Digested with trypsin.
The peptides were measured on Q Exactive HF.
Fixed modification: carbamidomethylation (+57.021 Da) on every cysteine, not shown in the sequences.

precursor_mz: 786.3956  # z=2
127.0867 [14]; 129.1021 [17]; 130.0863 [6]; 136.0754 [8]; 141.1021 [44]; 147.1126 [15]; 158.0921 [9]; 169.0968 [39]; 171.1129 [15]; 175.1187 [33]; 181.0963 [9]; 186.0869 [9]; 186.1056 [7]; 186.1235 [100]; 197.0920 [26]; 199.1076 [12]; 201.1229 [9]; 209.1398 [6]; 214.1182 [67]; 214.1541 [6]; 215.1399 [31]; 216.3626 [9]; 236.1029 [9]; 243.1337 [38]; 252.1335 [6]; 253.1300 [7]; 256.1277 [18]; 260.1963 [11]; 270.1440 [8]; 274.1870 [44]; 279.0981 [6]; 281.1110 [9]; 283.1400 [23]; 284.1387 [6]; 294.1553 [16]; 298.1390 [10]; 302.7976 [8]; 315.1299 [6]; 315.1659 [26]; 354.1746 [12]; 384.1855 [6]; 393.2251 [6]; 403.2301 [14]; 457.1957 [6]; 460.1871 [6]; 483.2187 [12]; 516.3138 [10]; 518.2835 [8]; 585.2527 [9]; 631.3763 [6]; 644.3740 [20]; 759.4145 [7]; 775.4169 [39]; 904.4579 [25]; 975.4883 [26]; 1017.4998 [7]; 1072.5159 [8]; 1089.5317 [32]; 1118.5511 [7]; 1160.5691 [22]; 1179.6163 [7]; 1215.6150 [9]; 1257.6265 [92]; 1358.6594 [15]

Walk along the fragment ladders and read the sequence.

Precursor m/z 786.3956 at 2+ works out to 1570.777 Da neutral mass.

y ions in order from the C-terminus, measured from water plus a proton (19.018):
y1 175.1187: +156.1009 = R
y2 274.1870: +99.0683 = V
y3 403.2301: +129.0431 = E
y4 516.3138: +113.0837 = L/I
y5 644.3740: +128.0602 = Q
y6 775.4169: +131.0429 = M
y7 904.4579: +129.0410 = E
y8 975.4883: +71.0304 = A
y9 1089.5317: +114.0434 = N
y10 1160.5691: +71.0374 = A
y11 1257.6265: +97.0574 = P
y12 1358.6594: +101.0329 = T
From the end of the y ladder to the whole peptide (MH+): 213.12 = a gap that fits G + R, or N + V (order open)

b series, N-terminal residue first, counted from a proton (1.007):
b2 214.1182: +213.1109 = a gap that fits G + R, or N + V (order open)
b3 315.1659: +101.0477 = T

That gives <gap 213.1109>TPANAEMQLEVR; these steps do not settle the rest. Any L could be I.

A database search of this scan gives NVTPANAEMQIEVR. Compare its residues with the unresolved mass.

Gap 213.1109 -> NV (213.111)
Total: 1570.777 Da calculated, 1570.777 Da from the precursor.

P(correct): 0.99
Peak labels:
  175.1187 y1
  274.1870 y2
  403.2301 y3
  516.3138 y4
  644.3740 y5
  775.4169 y6
  904.4579 y7
  975.4883 y8
  1089.5317 y9
  1160.5691 y10
  1257.6265 y11
  1358.6594 y12
  214.1182 b2
  315.1659 b3
  158.0921 y1-NH3
  1072.5159 y9-NH3
  197.0920 b2-NH3
  298.1390 b3-NH3
  186.1235 a2
  141.1021 int(PA-CO)
  169.0968 int(PA)
  171.1129 int(TP-CO)
  181.0963 int(TP-H2O)
  186.0869 int(AN)
  199.1076 int(TP)
  201.1229 int(VT)
  215.1399 int(IE-CO)
  243.1337 int(IE)
  252.1335 int(TPA-H2O)
  270.1440 int(TPA)
  283.1400 int(PAN)
  315.1299 int(NAE)
  354.1746 int(PANA)
  384.1855 int(TPAN)
  460.1871 int(AEMQ)
  483.2187 int(PANAE)